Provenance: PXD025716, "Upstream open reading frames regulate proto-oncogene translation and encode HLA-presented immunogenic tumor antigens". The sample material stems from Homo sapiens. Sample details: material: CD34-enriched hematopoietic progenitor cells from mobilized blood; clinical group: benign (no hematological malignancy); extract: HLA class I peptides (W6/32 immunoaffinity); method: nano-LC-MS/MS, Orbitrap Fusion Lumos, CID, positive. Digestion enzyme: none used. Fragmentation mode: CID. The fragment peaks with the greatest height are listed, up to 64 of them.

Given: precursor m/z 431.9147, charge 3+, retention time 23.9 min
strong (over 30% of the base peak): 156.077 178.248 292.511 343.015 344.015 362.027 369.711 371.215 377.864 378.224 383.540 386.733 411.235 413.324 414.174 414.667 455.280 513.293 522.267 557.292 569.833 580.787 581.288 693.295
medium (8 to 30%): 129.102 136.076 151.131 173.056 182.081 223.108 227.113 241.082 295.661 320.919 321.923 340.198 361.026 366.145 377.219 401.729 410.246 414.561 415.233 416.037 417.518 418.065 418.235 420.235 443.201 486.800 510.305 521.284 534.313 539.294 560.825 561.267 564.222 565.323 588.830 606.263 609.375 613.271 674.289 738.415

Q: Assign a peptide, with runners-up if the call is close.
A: KRIEVEQALAH
How sure: 99%

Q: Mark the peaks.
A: {"156.077": "y1+", "227.113": "y2+", "340.198": "y3+", "369.711": "b6-NH3++", "378.224": "b6++", "411.235": "y4+", "510.305": "b4-NH3+", "522.267": "y5-NH3+", "534.313": "b9++", "539.294": "y5+", "560.825": "b10-H2O++", "569.833": "b10++", "609.375": "b5-NH3+", "738.415": "b6-NH3+"}

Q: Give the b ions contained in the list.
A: b6, b9 and b10.